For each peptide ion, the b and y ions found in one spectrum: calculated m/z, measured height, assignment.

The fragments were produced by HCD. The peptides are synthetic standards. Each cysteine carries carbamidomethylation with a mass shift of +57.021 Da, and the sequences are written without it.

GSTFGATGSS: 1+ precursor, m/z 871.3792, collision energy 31
193.082,520 = y2
246.108,749 = b3
250.103,395 = y3
351.151,999 = y4
393.177,250 = b4
422.188,541 = y5
450.198,354 = b5
479.210,603 = y6
521.235,853 = b6
622.283,728 = b7
626.278,624 = y7

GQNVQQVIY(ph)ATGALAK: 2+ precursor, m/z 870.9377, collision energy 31
147.113,150 = y1
186.087,559 = b2
218.150,170 = y2
300.130,699 = b3
331.234,170 = y3
399.199,420 = b4
402.271,80 = y4
459.293,260 = y5
494.249,60 = y9^2
527.257,80 = b5
560.340,240 = y6
631.377,250 = y7
655.316,90 = b6
754.384,80 = b7
874.407,589 = y8
987.491,999 = y9
1086.559,879 = y10
1214.618,210 = y11
1342.677,50 = y12
1441.745,120 = y13
1555.788,20 = y14

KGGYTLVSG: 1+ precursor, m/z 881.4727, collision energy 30
186.124,20 = b2
243.145,50 = b3
262.140,20 = y3
406.208,300 = b4
507.256,280 = b5
620.340,719 = b6
719.409,999 = b7
806.441,240 = b8

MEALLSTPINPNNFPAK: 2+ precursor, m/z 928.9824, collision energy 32
147.113,40 = y1
218.150,20 = y2
261.090,450 = b2
315.203,230 = y3
332.127,999 = b3
445.212,350 = b4
462.271,70 = y4
556.298,60 = y10^2
558.296,60 = b5
576.314,60 = y5
645.328,20 = b6
650.338,30 = y12^2
690.357,20 = y6
746.375,20 = b7
787.410,500 = y7
901.453,200 = y8
1014.537,20 = y9
1111.589,749 = y10
1212.637,230 = y11
1281.651,20 = b12
1299.669,340 = y12
1412.753,100 = y13

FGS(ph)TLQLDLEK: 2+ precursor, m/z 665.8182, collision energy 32
147.113,360 = y1
205.097,330 = b2
276.155,170 = y2
372.096,100 = b3
389.239,340 = y3
429.750,60 = y7^2
504.266,490 = y4
617.350,859 = y5
745.409,999 = y6
827.370,50 = b7
858.493,669 = y7
959.541,240 = y8
1126.539,90 = y9
1183.561,60 = y10

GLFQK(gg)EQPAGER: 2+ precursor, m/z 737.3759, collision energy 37
171.113,70 = b2
175.119,200 = y1
304.162,30 = y2
318.181,90 = b3
361.183,150 = y3
432.220,90 = y4
446.240,20 = b4
529.273,999 = y5
652.323,20 = y10^2
657.331,420 = y6
688.378,20 = b5
786.374,779 = y7
1028.512,589 = y8
1042.532,20 = b8
1156.571,230 = y9
1303.639,90 = y10

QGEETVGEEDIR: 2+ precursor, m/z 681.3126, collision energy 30
175.119,110 = y1
186.087,80 = b2
288.203,649 = y2
315.130,130 = b3
403.230,50 = y3
409.206,10 = y7^2
444.173,30 = b4
532.273,100 = y4
545.220,30 = b5
661.315,80 = y5
701.310,20 = b7
718.337,999 = y6
817.405,380 = y7
918.453,320 = y8
1047.495,170 = y9
1176.538,80 = y10
1233.559,80 = y11

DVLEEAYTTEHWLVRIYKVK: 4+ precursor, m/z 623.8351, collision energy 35
147.113,300 = y1
215.103,999 = b2
246.181,133 = y2
328.187,133 = b3
374.276,67 = y3
457.229,33 = b4
558.323,133 = y13^3
602.882,67 = y9^2
612.677,133 = y14^3
636.356,133 = y15^3
671.411,233 = y10^2
679.370,133 = y16^3
722.385,67 = y17^3
735.933,100 = y11^2
760.079,100 = y18^3
786.456,300 = y12^2
806.525,33 = y6
836.980,566 = y13^2
918.512,366 = y14^2
954.031,300 = y15^2
1018.552,300 = y16^2
1083.073,100 = y17^2

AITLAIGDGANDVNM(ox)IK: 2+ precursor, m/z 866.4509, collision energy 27
147.113,83 = y1
185.128,94 = b2
260.197,31 = y2
286.176,343 = b3
399.260,198 = b4
470.297,489 = b5
521.275,114 = y4
583.381,73 = b6
620.344,73 = y5
631.806,83 = y12^2
667.324,42 = y13^2
723.867,42 = y14^2
812.451,73 = b9
849.413,114 = y7
920.451,62 = y8
977.472,281 = y9
1092.499,166 = y10
1149.521,999 = y11
1262.604,437 = y12
1333.642,302 = y13

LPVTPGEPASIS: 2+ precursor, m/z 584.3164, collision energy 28
106.050,157 = y1
211.144,57 = b2
219.134,328 = y2
306.166,57 = y3
310.213,43 = b3
411.260,271 = b4
474.256,300 = y5
565.334,29 = b6
694.377,999 = b7
757.373,114 = y8
858.420,14 = y9
862.467,328 = b9
949.499,913 = b10
1062.583,57 = b11

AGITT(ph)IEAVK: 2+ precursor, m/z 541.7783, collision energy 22
129.066,20 = b2
147.113,250 = y1
242.150,240 = b3
246.181,70 = y2
317.218,140 = y3
343.198,170 = b4
421.207,110 = y7^2
446.261,330 = y4
477.749,460 = y8^2
506.260,280 = y9^2
559.345,140 = y5
637.296,30 = b6
740.359,220 = y6
841.407,999 = y7
936.444,90 = b9
954.491,80 = y8
1011.512,30 = y9